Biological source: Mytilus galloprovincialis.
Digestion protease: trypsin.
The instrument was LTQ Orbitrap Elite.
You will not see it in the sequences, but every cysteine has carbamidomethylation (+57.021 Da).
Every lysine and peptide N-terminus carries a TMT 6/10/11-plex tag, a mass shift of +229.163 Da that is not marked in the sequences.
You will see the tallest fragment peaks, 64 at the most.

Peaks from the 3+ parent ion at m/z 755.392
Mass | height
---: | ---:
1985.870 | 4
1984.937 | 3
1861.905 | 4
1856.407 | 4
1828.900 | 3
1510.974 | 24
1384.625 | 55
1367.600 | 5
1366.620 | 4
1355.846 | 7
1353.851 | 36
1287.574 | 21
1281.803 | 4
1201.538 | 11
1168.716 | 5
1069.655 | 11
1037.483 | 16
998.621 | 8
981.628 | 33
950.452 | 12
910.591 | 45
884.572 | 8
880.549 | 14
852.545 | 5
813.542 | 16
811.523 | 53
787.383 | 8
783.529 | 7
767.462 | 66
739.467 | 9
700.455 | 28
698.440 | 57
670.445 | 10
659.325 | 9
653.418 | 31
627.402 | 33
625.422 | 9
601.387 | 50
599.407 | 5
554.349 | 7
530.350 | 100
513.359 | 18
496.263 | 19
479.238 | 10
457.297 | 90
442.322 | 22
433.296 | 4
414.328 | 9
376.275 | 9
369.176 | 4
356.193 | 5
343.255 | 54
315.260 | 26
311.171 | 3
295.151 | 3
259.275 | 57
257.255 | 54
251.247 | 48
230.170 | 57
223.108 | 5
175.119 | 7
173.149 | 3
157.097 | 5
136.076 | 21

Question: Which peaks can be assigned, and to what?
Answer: [(457.297, "b(2)"), (767.462, "b(5)"), (230.170, "cleaved tag"), (1384.625, "y(11)"), (343.255, "b(1)"), (653.418, "b(4)"), (315.260, "a(1)"), (136.076, "Y immonium"), (1287.574, "y(10)"), (496.263, "y(4)"), (1037.483, "y(8)"), (880.549, "b(6)"), (950.452, "y(7)"), (479.238, "y(4)-NH3"), (659.325, "y(5)"), (625.422, "a(4)"), (739.467, "a(5)"), (787.383, "y(6)"), (554.349, "b(3)"), (175.119, "y(1)"), (852.545, "a(6)"), (1367.600, "y(11)-NH3"), (1366.620, "y(11)-H2O"), (311.171, "NPV internal"), (295.151, "y(2)-NH3")]

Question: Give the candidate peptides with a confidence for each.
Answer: INPVNIPSYSYQYPSHR (prob. 99%)

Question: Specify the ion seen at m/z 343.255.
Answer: Identity of m/z 343.255: b(1) - the first residue (I), charge 1+.

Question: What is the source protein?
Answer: TEPP protein (MGAL_10B057165, A0A8B6EWV8), residues 14 to 30; the same sequence is also encoded elsewhere (other genes: 1).

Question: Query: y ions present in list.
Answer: y1, y4, y5, y6, y7, y8, y10 and y11.

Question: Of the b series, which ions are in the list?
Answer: b1, b2, b3, b4, b5 and b6.